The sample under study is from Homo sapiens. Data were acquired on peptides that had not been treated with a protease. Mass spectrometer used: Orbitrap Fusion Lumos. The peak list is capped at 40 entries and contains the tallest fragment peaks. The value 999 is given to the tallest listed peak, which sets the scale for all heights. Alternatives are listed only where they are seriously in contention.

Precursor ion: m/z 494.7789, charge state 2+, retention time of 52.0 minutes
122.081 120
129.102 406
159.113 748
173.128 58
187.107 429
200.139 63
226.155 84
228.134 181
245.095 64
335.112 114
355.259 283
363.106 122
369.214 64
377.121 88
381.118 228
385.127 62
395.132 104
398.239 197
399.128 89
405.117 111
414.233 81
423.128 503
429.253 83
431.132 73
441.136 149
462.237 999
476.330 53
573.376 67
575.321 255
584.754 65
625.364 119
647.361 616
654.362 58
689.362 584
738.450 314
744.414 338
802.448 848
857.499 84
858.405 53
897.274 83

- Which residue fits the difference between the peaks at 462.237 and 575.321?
  The gap equals 113.084 and corresponds to leucine or isoleucine (L/I), which has a residue mass of 113.084.

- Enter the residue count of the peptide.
  9 residues.

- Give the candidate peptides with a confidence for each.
  SVLNIPM[+15.9949]AK - 99%

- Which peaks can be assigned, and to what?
  129.102	y1-H2O
159.113	a2
187.107	b2
200.139	y2-H2O
228.134	int LN
245.095	int PM[+15.9949]
398.239	y4-CH4SO
414.233	b4
462.237	y4
575.321	y5
625.364	y6-CH4SO
689.362	y6
738.450	y7-CH4SO
802.448	y7

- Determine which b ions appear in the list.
  b2 and b4.

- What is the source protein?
  Intermembrane lipid transfer protein VPS13A (VPS13A, Q96RL7), residues 1897 to 1905.

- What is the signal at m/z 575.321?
  Ion y5 is the peak at m/z 575.321: the last 5 residues (IPMAK), charge 1+.